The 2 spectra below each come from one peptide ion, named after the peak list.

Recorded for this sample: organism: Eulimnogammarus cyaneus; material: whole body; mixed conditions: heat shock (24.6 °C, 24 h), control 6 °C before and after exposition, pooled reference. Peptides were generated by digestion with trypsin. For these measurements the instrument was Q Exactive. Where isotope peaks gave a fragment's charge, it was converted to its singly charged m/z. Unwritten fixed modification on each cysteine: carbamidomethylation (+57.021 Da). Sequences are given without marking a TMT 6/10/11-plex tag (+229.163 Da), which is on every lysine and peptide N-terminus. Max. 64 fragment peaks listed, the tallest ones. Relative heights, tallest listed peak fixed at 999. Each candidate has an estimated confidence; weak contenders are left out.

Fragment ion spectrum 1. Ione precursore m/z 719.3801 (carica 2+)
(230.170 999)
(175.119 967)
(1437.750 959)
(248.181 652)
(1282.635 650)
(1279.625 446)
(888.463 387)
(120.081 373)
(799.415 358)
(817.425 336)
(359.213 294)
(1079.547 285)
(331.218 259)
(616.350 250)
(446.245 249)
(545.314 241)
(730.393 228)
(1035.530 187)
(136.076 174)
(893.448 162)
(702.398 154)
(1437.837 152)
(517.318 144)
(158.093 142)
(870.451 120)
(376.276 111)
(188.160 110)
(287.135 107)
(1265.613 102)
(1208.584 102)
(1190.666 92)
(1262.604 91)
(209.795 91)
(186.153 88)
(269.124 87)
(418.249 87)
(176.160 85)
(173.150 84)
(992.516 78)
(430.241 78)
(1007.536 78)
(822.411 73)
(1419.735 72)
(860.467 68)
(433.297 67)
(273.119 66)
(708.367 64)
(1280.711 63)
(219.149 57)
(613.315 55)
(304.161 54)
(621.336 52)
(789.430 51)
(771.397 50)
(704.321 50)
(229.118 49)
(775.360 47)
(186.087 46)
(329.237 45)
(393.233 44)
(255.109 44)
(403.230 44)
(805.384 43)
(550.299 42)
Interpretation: ESVANSAFVER, firm
Fragment assignments: 175.119: y1; 304.161: y2; 403.230: y3; 550.299: y4; 621.336: y5; 708.367: y6; 822.411: y7; 893.448: y8; 992.516: y9; 1079.547: y10; 359.213: b1; 446.245: b2; 545.314: b3; 616.350: b4; 730.393: b5; 817.425: b6; 888.463: b7; 1035.530: b8; 158.093: y1-NH3; 287.135: y2-NH3; 805.384: y7-NH3; 799.415: b6-H2O; 870.451: b7-H2O; 331.218: a1; 418.249: a2; 517.318: a3; 702.398: a5; 789.430: a6; 860.467: a7; 1007.536: a8; 1437.750: precursor; 186.087: internal AN; 229.118: internal VE; 255.109: internal ANS-H2O; 273.119: internal ANS; 120.081: Imm-F; 230.170: intact tag

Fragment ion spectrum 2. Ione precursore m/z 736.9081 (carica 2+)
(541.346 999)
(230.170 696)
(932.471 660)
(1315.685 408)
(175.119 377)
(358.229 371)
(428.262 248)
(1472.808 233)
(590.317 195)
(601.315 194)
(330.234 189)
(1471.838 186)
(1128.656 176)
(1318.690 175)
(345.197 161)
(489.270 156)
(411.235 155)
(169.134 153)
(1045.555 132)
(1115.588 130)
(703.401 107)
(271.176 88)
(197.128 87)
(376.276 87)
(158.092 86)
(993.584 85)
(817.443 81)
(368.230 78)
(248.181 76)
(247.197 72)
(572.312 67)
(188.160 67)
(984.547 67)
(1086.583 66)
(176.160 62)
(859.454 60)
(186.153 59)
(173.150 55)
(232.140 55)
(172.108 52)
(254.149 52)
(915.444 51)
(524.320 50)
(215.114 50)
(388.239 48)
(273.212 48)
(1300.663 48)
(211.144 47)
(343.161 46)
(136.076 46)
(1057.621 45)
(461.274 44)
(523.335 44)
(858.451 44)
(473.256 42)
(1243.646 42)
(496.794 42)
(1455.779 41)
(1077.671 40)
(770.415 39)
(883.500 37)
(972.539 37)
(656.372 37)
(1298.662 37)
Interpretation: QMTLNDLPVGR, firm
Fragment assignments: 175.119: y1; 232.140: y2; 428.262: y4; 541.346: y5; 271.176: y5^2; 656.372: y6; 770.415: y7; 883.500: y8; 984.547: y9; 1115.588: y10; 358.229: b1; 489.270: b2; 590.317: b3; 703.401: b4; 817.443: b5; 932.471: b6; 1045.555: b7; 158.092: y1-NH3; 215.114: y2-NH3; 411.235: y4-NH3; 524.320: y5-NH3; 572.312: b3-H2O; 915.444: b6-NH3; 330.234: a1; 461.274: a2; 1472.808: precursor; 169.134: internal PV-CO; 197.128: internal PV; 211.144: internal LP; 254.149: internal PVG; 343.161: internal LND; 230.170: intact tag